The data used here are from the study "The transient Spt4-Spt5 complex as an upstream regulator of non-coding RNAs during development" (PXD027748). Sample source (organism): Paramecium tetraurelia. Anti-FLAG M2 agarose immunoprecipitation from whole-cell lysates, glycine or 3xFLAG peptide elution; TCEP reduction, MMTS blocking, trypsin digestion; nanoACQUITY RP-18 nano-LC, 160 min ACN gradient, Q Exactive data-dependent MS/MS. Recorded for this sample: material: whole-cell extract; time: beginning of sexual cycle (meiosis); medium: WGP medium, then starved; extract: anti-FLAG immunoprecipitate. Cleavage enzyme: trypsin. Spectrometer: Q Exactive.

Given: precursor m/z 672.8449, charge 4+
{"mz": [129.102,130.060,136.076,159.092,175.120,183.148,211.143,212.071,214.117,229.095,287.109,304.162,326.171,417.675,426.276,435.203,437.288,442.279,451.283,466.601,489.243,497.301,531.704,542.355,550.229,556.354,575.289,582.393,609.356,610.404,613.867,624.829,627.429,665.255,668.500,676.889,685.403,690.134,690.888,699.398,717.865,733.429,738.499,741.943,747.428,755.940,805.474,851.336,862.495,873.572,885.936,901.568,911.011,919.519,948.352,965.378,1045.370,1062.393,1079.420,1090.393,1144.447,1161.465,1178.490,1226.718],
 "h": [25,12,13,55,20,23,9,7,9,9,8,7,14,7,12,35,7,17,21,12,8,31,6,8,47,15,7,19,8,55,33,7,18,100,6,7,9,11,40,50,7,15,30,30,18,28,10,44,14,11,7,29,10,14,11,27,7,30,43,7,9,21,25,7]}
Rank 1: RGVLALKYPIDNGIVNNWDDMER
P(correct): 99%
Also possible: none in contention
Molecular formula: C118H186N34O36S | Mass error: +0.6 ppm | Share of listed intensity explained: 76% | Cleavages seen: 15 of 22 | Neutral mass: 2687.350 Da | Residues whose order the peaks leave open: R1-L6, P9-I10, N12-G13
Peak annotations:
y5: 665.255
b6: 610.404
imm. W: 159.092
b13++: 699.398
y4: 550.229
y6: 851.336
y8: 1079.420
b13-NH3++: 690.888
y3: 435.203
b11++: 613.867
b7: 738.499
y8-NH3: 1062.393
b8: 901.568
b14++: 755.940
y7: 965.378
y9: 1178.490
int. PI-CO: 183.148
b8++: 451.283
y9-NH3: 1161.465
y1: 175.120
b14-NH3++: 747.428
b8-H2O++: 442.279
b10++: 556.354
b17++: 919.519
int. PID: 326.171
b16++: 862.495
imm. Y: 136.076
b13+++: 466.601
a8: 873.572
y7-NH3: 948.352
b15++: 805.474
b17-NH3++: 911.011
int. PI: 211.143
int. VN: 214.117
int. NN: 229.095
y2: 304.162
b11: 1226.718
y8-NH3++: 531.704